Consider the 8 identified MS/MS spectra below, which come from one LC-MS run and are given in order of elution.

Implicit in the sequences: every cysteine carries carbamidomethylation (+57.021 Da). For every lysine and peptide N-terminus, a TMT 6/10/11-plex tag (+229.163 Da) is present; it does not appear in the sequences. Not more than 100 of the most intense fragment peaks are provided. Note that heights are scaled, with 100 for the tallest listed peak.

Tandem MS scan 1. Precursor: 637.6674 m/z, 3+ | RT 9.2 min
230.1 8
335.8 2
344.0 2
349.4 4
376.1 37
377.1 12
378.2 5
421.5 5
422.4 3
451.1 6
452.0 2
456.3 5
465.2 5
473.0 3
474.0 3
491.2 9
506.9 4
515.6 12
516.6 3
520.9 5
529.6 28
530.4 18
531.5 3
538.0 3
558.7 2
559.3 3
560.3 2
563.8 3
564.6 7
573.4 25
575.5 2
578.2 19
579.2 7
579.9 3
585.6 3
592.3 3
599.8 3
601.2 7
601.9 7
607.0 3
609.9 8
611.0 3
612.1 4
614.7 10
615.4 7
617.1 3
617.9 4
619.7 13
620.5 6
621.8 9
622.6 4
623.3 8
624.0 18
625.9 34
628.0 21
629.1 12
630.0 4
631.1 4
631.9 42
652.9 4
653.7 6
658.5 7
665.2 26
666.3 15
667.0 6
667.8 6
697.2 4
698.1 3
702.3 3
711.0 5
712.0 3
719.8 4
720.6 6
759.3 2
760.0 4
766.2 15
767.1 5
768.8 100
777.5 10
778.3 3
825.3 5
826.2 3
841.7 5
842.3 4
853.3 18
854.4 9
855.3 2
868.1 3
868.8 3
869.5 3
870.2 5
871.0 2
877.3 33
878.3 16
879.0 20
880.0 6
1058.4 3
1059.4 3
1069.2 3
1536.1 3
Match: RSPQGSSESTSSDK (prob. 0.99)
PTMs: only the fixed ones
Molecular formula: C71[13C]8H133N21[15N]2O31
Explained intensity: 46%
Source protein: Small G protein signaling modulator 1 (Sgsm1, Q8BPQ7)
Protein positions: 396-409
Protein's organism: Mus musculus
Assigned peaks:
376.1,y1
377.1,y1 13C
465.2,b7^2
491.2,y2
529.6,b8^2
573.4,b9^2
578.2,y3
579.2,y3 13C
614.7,b10-H2O^2
624.0,b10^2
631.9,precursor-H2O^3
665.2,y4
719.8,y12^2
766.2,y5
767.1,y5 13C
768.8,b13^2
825.3,b6-NH3
826.2,b6-NH3 13C
842.3,b6
853.3,y6
854.4,y6 13C
1058.4,b8

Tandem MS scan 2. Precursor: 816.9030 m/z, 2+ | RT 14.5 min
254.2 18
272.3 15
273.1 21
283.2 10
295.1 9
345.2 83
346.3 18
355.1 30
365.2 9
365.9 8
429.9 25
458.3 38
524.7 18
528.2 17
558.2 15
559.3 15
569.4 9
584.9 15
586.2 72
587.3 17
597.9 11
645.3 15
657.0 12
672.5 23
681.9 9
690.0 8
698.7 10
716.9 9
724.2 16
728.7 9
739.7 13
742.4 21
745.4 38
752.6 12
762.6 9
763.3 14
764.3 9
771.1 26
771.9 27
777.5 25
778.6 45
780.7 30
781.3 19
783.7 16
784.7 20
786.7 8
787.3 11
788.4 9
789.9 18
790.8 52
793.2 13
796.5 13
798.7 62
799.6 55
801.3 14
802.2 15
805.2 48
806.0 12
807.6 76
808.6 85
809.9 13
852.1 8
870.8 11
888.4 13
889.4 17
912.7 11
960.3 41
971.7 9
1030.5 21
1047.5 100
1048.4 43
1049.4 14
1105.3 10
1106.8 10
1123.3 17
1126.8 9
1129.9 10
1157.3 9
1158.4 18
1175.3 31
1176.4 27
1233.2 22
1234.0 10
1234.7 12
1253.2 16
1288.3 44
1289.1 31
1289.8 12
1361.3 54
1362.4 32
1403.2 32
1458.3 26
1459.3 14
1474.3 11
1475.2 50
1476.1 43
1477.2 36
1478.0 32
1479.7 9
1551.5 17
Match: DLQSSQCGQQPR (prob. 0.99)
PTMs: only the fixed ones
Molecular formula: C62[13C]4H110N21[15N]O24S
Explained intensity: 31%
Source protein: E3 ubiquitin-protein ligase SH3RF1 (Sh3rf1, Q69ZI1)
Protein positions: 111-122
Protein's organism: Mus musculus
Assigned peaks:
272.3,y2
345.2,b1
458.3,b2
528.2,y4
558.2,a3
586.2,b3
587.3,b3 13C
645.3,a4
742.4,b5-H2O
745.4,y6
807.6,precursor-H2O^2
888.4,b6
960.3,y8
1047.5,y9
1105.3,b8
1158.4,y10-NH3
1175.3,y10
1176.4,y10 13C
1288.3,y11
1289.1,y11 13C

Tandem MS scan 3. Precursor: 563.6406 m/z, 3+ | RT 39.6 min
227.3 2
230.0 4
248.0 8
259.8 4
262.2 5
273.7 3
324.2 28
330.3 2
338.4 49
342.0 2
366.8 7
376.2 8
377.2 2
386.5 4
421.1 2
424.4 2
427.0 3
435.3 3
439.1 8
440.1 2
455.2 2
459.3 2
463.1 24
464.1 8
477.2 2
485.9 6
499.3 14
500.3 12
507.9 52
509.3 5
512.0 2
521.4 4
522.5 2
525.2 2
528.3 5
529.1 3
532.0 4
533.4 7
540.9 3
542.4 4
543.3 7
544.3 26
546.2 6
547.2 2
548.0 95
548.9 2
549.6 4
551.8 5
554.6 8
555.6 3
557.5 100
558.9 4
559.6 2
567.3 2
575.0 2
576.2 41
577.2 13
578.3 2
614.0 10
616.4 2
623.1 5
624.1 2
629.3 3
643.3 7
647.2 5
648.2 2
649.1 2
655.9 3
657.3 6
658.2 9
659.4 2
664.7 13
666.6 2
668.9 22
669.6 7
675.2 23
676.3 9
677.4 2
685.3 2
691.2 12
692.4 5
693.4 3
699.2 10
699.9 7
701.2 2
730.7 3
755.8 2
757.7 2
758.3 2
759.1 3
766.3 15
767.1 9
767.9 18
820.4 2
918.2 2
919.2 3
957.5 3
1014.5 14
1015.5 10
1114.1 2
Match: RCEPPEDISK (prob. 0.99)
PTMs: only the fixed ones
Molecular formula: C66[13C]8H123N17[15N]2O23S
Explained intensity: 45%
Source protein: MAP7 domain-containing protein 2 (Map7d2, A2AG50)
Protein positions: 319-328
Protein's organism: Mus musculus
Assigned peaks:
338.4,b3^2
376.2,y1
377.2,y1 13C
459.3,y6^2
463.1,y2
464.1,y2 13C
507.9,y7^2
546.2,b2
547.2,b2 13C
548.0,b7-H2O^2
576.2,y3
577.2,y3 13C
614.0,b8^2
647.2,a3
658.2,b3-NH3
659.4,b3-NH3 13C
675.2,b3
676.3,b3 13C
691.2,y4
692.4,y4 13C
820.4,y5
1014.5,y7
1015.5,y7 13C

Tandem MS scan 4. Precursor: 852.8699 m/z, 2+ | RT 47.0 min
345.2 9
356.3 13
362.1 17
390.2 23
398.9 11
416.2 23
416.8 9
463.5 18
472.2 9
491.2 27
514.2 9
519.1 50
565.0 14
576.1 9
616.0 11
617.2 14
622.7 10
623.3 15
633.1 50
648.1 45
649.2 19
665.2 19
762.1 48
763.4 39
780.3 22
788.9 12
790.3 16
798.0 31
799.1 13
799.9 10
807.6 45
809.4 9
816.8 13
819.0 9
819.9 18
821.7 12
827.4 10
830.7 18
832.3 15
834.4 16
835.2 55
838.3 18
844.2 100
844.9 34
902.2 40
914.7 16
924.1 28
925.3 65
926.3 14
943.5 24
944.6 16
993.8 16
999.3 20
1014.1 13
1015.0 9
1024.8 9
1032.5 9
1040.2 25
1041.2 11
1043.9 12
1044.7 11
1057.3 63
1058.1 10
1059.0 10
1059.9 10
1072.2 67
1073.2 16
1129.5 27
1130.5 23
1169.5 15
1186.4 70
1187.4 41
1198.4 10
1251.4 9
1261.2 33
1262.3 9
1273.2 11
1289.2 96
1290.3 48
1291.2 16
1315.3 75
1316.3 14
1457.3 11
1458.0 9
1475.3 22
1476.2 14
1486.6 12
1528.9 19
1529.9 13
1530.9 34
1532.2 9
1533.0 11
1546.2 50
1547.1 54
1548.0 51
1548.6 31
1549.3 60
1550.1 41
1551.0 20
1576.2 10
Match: CEENYFGCPSGR (prob. 0.99)
PTMs: only the fixed ones
Molecular formula: C68[13C]4H106N19[15N]O24S2
Explained intensity: 29%
Source protein: Low-density lipoprotein receptor-related protein 1B (Lrp1b, Q9JI18)
Protein positions: 2682-2693
Protein's organism: Mus musculus
Assigned peaks:
362.1,a1
416.2,y4
472.2,y8^2
519.1,b2
576.1,y5
633.1,y6
648.1,b3
649.2,b3 13C
762.1,b4
780.3,y7
925.3,b5
926.3,b5 13C
1057.3,y9
1058.1,y9 13C
1072.2,b6
1073.2,b6 13C
1186.4,y10
1187.4,y10 13C
1315.3,y11
1316.3,y11 13C

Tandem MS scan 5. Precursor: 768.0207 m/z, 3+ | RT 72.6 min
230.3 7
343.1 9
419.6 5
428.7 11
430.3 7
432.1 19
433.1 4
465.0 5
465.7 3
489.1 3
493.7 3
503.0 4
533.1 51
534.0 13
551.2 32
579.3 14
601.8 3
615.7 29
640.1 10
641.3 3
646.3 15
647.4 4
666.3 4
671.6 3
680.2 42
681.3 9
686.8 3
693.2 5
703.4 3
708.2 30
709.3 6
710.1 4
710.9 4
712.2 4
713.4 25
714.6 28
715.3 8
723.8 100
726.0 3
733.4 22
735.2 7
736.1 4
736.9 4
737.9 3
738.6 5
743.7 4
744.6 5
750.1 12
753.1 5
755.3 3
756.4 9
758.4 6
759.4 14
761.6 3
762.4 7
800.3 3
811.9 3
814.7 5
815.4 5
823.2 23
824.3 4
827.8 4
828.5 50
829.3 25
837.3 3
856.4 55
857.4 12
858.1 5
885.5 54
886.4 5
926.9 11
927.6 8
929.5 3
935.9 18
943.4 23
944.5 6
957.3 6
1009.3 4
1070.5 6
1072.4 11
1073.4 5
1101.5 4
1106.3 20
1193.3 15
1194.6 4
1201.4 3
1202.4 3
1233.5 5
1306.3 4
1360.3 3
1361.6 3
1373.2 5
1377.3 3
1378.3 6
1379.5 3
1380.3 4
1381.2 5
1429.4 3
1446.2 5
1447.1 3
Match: ICHCEGDEESPLITPCR (prob. 0.99)
PTMs: only the fixed ones
Molecular formula: C91[13C]4H153N26[15N]O33S3
Explained intensity: 57%
Assigned peaks:
343.1,b1
428.7,y7^2
432.1,y3
433.1,y3 13C
493.7,b6^2
533.1,y4
534.0,y4 13C
551.2,b7^2
615.7,b8^2
640.1,b3
641.3,b3 13C
646.3,y5
647.4,y5 13C
680.2,b9^2
714.6,b10-H2O^2
723.8,b10^2
759.4,y6
800.3,b4
828.5,b12^2
856.4,y7
857.4,y7 13C
885.5,b13^2
926.9,b14-H2O^2
935.9,b14^2
943.4,y8
944.5,y8 13C
1072.4,y9
1101.5,b7

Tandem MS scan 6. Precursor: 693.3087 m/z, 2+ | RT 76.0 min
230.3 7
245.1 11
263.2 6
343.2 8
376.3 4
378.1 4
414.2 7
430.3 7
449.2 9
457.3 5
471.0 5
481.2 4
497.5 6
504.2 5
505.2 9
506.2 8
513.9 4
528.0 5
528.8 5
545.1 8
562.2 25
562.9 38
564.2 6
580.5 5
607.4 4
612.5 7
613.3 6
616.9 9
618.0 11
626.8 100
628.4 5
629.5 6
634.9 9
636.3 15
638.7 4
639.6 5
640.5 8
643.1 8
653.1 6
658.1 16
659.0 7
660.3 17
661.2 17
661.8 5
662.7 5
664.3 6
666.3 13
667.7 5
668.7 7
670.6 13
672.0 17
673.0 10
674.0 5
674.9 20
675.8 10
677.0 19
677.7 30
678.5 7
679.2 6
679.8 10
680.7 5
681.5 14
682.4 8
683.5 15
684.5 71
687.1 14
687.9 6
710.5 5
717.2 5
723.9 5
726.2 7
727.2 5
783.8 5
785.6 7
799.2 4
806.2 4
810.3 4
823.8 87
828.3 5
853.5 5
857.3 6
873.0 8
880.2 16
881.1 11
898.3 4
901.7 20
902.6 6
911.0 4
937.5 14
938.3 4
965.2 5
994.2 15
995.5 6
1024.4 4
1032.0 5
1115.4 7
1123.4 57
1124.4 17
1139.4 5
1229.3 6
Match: LADMYGGGEED (prob. 0.99)
PTMs: only the fixed ones
Molecular formula: C55[13C]4H89N12[15N]O23S
Explained intensity: 25%
Assigned peaks:
343.2,b1
414.2,b2
449.2,y4
562.9,y6
660.3,b4
684.5,precursor-H2O^2
726.2,y7
880.2,b6
881.1,b6 13C
937.5,b7
938.3,b7 13C
994.2,b8
1123.4,b9
1124.4,b9 13C

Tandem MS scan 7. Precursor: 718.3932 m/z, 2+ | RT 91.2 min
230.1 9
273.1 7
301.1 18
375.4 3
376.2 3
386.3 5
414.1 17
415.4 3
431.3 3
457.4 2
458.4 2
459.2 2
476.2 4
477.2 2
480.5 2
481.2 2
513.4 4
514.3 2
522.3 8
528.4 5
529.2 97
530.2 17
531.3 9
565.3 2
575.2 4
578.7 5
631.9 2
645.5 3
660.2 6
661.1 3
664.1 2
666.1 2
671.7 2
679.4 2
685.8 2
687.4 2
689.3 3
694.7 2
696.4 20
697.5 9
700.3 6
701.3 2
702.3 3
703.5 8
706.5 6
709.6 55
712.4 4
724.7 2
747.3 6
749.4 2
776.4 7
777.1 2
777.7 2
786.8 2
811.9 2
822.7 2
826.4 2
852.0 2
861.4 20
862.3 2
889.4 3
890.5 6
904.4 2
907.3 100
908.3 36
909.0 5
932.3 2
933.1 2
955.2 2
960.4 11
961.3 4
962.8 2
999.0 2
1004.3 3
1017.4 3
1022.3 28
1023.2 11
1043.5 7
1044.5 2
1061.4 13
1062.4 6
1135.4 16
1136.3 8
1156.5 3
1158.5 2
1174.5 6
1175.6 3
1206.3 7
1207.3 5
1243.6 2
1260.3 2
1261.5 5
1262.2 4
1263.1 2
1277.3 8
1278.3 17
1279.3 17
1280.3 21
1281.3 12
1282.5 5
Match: AIDMSNVTLSR (prob. 0.99)
PTMs: only the fixed ones
Molecular formula: C57[13C]4H107N16[15N]O20S
Explained intensity: 64%
Assigned peaks:
273.1,a1
301.1,b1
414.1,b2
476.2,y4
477.2,y4 13C
529.2,b3
530.2,b3 13C
575.2,y5
660.2,b4
661.1,b4 13C
689.3,y6
709.6,precursor-H2O^2
747.3,b5
776.4,y7
861.4,b6
862.3,b6 13C
889.4,y8-H2O
907.3,y8
908.3,y8 13C
960.4,b7
961.3,b7 13C
1004.3,y9-H2O
1022.3,y9
1023.2,y9 13C
1043.5,b8-H2O
1061.4,b8
1062.4,b8 13C
1135.4,y10
1136.3,y10 13C
1156.5,b9-H2O
1174.5,b9
1175.6,b9 13C
1261.5,b10

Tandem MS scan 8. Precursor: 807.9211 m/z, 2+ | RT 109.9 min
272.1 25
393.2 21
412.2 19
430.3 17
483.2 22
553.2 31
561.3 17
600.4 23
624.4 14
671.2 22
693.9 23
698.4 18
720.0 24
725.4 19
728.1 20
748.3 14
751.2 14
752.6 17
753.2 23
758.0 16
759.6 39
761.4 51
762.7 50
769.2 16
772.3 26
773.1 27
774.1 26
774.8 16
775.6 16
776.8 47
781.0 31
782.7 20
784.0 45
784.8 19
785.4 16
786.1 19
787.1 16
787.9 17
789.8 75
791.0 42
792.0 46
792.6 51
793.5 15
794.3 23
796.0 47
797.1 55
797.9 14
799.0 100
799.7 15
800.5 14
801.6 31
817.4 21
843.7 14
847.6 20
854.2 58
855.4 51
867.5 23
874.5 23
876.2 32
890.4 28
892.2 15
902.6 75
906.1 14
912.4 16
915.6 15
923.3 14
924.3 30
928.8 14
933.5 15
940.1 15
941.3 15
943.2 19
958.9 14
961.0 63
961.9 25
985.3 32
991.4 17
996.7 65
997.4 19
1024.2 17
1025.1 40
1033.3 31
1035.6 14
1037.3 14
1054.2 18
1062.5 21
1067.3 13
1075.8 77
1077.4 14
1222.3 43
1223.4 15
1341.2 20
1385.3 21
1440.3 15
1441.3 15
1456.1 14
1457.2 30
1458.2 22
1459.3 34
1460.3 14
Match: YCATESLSSLVR (prob. 0.90)
PTMs: only the fixed ones
Molecular formula: C66[13C]4H116N17[15N]O23S
Explained intensity: 17%
Source protein: Cholesterol transporter ABCA5 (Abca5, Q8K448)
Protein positions: 717-728
Protein's organism: Mus musculus
Assigned peaks:
393.2,b1
553.2,b2
561.3,y5
725.4,b4
761.4,y7
799.0,precursor-H2O^2
854.2,b5
890.4,y8
923.3,b6-H2O
941.3,b6
991.4,y9
1054.2,b7
1062.5,y10
1222.3,y11
1223.4,y11 13C

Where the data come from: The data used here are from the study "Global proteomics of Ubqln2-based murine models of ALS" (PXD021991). The study covers Homo sapiens and Mus musculus. The study asks how loss or mutation of the proteasome shuttle UBQLN2, linked to familial ALS/FTD, changes the proteome of mouse neural tissue. This dataset is one TMT10-plex of hippocampus from Ubqln2 knockout and wild-type littermate male mice. It was split into 12 high-pH reversed-phase fractions, each analysed by SPS-MS3. Urea lysis, reduction/alkylation, methanol-chloroform precipitation, LysC/trypsin digestion, TMT10-plex labelling, basic-pH reversed-phase fractionation (12 fractions), nanoLC C18 with SPS-MS3 on an Orbitrap Fusion. Conditions of this sample: material: hippocampus; tmt channels: Ubqln2 knockout and wild type littermates mixed; method: TMT10-plex SPS-MS3, Orbitrap Fusion; fraction: 9. Digestion: trypsin. Dissociation method: CID. The fragment scans are low resolution (about ±0.5 m/z).